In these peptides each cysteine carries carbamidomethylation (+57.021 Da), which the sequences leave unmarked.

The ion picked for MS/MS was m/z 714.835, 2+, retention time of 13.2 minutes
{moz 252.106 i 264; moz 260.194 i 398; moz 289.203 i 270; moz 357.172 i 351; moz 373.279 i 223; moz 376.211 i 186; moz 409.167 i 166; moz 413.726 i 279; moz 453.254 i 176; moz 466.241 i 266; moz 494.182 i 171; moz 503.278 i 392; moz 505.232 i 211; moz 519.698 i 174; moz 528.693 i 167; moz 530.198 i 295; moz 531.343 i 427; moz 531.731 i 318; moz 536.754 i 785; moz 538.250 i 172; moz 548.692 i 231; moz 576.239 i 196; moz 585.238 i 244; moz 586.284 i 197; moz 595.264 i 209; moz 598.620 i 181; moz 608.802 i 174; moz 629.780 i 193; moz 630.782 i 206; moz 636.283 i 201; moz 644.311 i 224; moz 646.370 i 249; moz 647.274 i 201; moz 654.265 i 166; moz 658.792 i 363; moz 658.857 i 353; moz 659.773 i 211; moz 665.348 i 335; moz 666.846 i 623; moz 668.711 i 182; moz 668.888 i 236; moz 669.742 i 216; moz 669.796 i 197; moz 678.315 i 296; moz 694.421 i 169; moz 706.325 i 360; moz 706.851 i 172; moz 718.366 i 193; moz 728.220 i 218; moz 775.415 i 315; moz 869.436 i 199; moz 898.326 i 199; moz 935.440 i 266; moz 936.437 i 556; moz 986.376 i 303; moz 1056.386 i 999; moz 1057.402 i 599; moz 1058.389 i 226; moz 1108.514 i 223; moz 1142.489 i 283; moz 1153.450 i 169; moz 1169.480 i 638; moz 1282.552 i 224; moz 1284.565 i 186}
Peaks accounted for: {"y2": 260.194, "y3": 373.279, "y5": 531.343, "y6": 646.370, "y7": 775.415, "y8": 935.440, "y9++": 536.754, "y11++": 629.780, "b4": 357.172, "b6": 654.265, "b8": 898.326, "b10": 1056.386, "b10++": 528.693, "b11": 1169.480, "b11++": 585.238, "b12": 1282.552, "b10-H2O++": 519.698, "b11-H2O++": 576.239, "precursor-NH3++": 706.325}
Plausible peptides: {"LGADHCEDSAILK": 0.99}
Modified residues: only the fixed ones; Monoisotopic mass: 1427.6715 Da; Cleavages seen: 9 of 12; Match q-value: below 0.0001; Measured neutral mass: 1427.655 Da

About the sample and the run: Proteolytic enzyme: trypsin. MS instrument: timsTOF Pro.